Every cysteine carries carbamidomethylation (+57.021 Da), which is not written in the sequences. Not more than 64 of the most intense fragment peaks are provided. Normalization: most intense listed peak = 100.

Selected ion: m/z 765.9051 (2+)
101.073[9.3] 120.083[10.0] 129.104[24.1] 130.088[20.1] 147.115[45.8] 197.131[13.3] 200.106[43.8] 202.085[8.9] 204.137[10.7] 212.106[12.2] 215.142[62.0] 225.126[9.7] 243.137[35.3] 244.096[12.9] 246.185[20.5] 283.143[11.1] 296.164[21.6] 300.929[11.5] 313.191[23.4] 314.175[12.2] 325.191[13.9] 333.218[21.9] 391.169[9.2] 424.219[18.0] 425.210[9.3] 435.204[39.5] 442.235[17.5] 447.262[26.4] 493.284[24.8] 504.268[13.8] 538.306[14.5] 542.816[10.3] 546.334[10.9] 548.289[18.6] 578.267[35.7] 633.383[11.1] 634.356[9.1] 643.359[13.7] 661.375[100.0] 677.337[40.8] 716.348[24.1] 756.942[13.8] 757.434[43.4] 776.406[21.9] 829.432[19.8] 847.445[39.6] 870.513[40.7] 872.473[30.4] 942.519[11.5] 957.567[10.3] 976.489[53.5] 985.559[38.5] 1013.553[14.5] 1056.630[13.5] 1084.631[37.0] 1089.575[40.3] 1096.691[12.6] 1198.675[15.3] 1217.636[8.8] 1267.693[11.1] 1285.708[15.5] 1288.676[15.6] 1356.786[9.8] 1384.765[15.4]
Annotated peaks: 101.073 = Q immonium; 129.104 = y1-H2O+; 130.088 = y1-NH3+; 147.115 = y1+; 204.137 = y2+; 215.142 = a2+; 225.126 = b2-H2O+; 243.137 = b2+; 296.164 = b3-H2O+; 313.191 = IAQ internal; 314.175 = b3+; 425.210 = b4-NH3+; 442.235 = b4+; 578.267 = y5+; 677.337 = y6+; 776.406 = y7+; 829.432 = y8-H2O+; 847.445 = y8+; 976.489 = y9+; 1089.575 = y10+; 1217.636 = y11+; 1288.676 = y12+
Proposed sequence: EIAQLEAVVMNEGK - high, 99%
Mods: none; Elemental formula: C65H111N17O23S; Mass error: +12.9 ppm; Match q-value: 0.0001; Source protein: Aldehyde-alcohol dehydrogenase (adhE, A0AAW9JXB7); Precursor neutral mass: 1529.796 Da; Order not fixed by the main ion series: E1-I2, M10-E12
Another precursor seems to contribute: RYDLIPNLVNSVK [z=2] - 246.185 = y2+; 333.218 = y3+; 435.204 = b3+; 447.262 = y4+; 546.334 = y5+; 548.289 = b4+; 661.375 = b5+; 870.513 = y8+; 872.473 = b7+; 985.559 = b8+; 1084.631 = b9+; 1096.691 = y10+; 1198.675 = b10+; 1285.708 = b11+

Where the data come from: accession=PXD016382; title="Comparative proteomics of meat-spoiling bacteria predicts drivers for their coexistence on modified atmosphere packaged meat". Experimental condition: material: bacterial cells; medium: meat simulation medium; time: exponential growth phase. Cleavage enzyme: trypsin. These are HCD spectra acquired on Q Exactive HF-X.